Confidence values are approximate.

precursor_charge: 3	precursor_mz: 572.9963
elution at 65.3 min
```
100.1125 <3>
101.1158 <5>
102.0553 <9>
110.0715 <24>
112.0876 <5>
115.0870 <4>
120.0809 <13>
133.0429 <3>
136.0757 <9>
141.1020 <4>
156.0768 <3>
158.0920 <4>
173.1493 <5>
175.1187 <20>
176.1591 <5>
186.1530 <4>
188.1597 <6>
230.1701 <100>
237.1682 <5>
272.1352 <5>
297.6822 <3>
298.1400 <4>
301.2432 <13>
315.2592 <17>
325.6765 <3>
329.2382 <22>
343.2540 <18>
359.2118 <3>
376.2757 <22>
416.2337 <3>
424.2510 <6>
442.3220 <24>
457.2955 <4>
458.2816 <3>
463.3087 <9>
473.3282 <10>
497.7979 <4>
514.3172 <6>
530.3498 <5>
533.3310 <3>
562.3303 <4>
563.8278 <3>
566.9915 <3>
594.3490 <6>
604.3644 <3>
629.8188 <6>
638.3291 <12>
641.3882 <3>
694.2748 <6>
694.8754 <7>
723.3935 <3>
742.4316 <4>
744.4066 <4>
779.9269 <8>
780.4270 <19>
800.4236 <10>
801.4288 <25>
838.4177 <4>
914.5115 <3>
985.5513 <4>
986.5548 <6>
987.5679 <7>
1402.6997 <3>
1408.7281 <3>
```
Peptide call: (tmt)-VLPPSRDEMSK(tmt)
Certainty: very high, 99%
Mods: a TMT 6/10/11-plex tag on the N-terminus and a TMT 6/10/11-plex tag on K11; Elemental formula: C69[13C]8H131N17[15N]2O22S; Precursor mass error: +1.4 ppm; Matched intensity: 43%; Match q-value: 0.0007; Neutral mass: 1715.967 Da; Termini: one end was not made by the enzyme; Residues the ladder does not order: P3-R6
Peak labels: [(376.2757, "y1"), (463.3087, "y2"), (594.3490, "y3"), (297.6822, "y3^2+"), (723.3935, "y4"), (838.4177, "y5"), (638.3291, "y9^2+"), (694.8754, "y10^2+"), (329.2382, "b1"), (442.3220, "b2"), (497.7979, "b7^2+"), (629.8188, "y9-17^2+"), (301.2432, "a1"), (566.9915, "p-18^3+"), (102.0553, "Imm-E"), (112.0876, "Imm-R-17"), (230.1701, "intact tag")]

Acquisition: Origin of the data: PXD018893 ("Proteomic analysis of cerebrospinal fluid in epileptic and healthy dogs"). The sample originates from Canis lupus familiaris. Sample conditions: material: cerebrospinal fluid. The proteins were cleaved with trypsin. The experiment used Q Exactive Plus as its mass spectrometer.